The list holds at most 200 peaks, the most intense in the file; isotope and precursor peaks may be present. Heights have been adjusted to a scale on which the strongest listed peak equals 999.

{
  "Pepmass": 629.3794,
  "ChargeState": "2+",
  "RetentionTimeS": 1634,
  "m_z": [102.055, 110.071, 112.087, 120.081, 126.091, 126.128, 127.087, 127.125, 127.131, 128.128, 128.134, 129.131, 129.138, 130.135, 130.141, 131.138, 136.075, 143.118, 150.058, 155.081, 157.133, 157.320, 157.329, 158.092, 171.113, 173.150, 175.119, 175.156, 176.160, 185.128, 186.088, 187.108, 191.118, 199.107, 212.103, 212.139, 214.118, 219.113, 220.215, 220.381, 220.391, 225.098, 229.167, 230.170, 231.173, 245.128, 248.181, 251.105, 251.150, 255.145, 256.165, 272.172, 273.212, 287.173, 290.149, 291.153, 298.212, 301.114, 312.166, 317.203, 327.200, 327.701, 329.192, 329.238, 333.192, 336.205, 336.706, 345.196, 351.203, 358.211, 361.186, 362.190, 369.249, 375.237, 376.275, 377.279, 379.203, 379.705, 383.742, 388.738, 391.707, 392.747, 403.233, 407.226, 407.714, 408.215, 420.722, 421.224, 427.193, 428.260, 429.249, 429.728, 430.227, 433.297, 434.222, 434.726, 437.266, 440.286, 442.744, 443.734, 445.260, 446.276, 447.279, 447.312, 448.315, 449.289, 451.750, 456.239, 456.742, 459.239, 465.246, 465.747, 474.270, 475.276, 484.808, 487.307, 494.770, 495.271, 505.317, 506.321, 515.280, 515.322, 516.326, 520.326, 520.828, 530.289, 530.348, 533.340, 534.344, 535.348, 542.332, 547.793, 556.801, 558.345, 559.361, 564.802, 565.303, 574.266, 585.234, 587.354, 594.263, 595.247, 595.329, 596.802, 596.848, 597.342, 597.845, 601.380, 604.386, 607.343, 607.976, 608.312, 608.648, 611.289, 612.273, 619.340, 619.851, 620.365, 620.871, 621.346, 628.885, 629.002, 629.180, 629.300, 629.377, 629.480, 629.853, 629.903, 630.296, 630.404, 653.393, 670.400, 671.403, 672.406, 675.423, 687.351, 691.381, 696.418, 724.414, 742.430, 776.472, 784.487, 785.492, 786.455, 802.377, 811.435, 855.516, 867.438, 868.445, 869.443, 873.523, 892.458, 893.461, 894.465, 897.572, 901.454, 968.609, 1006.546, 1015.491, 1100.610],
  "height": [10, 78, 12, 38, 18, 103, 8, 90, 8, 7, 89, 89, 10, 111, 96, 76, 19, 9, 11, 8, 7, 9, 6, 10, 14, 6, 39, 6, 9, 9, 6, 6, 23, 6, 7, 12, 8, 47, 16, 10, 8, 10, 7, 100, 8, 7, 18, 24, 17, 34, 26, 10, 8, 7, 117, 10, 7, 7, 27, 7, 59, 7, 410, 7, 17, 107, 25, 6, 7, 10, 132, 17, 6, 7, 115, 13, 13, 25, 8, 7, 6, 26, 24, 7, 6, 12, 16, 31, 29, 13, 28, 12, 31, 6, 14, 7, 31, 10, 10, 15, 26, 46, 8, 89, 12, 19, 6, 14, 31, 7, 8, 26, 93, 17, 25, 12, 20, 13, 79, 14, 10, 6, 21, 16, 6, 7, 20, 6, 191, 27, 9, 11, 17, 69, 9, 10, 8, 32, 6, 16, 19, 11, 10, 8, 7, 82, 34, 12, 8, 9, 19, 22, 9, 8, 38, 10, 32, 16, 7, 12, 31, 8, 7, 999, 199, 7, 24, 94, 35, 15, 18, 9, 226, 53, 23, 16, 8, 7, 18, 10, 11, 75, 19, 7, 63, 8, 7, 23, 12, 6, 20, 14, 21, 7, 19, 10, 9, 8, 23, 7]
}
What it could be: {"AFAALIHSAK[+229.1629]": "99%"}
Elemental formula: C56[13C]4H97N14[15N]O14
Theoretical neutral mass: 1256.7444 Da
Error: -0.1 ppm
Matched intensity: 41%
Bonds covered: 8 of 9
Protein's organism: Oceanidesulfovibrio marinus
Neutral mass: 1256.744 Da
Residues whose order the peaks leave open: A1-F2
Marked peaks: 671.403 = y4, 629.377 = p^2+, 534.344 = y3, 361.186 = b4, 290.149 = b3, 376.275 = y1, 130.135 = reporter, 126.128 = reporter, 230.170 = whole tag, 130.141 = reporter, 474.270 = b5, 127.125 = reporter, 447.312 = y2, 129.131 = reporter, 128.134 = reporter, 110.071 = imm H, 131.138 = reporter, 784.487 = y5, 672.406 = y4 iso1, 219.113 = b2, 446.276 = a5, 120.081 = imm F, 535.348 = y3 iso1, 392.747 = y5^2+, 256.165 = int(AAL), 484.808 = y7^2+, 403.233 = int(FAAL), 191.118 = a2, 897.572 = y6, 449.289 = y6^2+, 785.492 = y5 iso1, 724.414 = b7, 653.393 = y4-H2O, 333.192 = a4, 362.190 = b4 iso1, 475.276 = b5 iso1, 520.326 = y8^2+, 587.354 = b6, 377.279 = y1 iso1, 448.315 = y2 iso1, 291.153 = b3 iso1, 129.138 = reporter, 440.286 = y6-H2O^2+, 559.361 = a6, 968.609 = y7, 231.173 = whole tag iso1, 447.279 = a5 iso1, 383.742 = y5-H2O^2+, 127.131 = reporter, 128.128 = reporter, 696.418 = a7, 298.212 = int(ALI), 520.828 = y8^2+ iso1, 369.249 = int(AALI)

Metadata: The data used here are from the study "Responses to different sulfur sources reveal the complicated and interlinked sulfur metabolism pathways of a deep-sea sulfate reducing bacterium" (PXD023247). Sample origin: Oceanidesulfovibrio marinus. The sample: run type: fraction series; strain: CS1; material: cells. Digestion enzyme: trypsin. Instrument: Q Exactive Plus (fragmentation by HCD).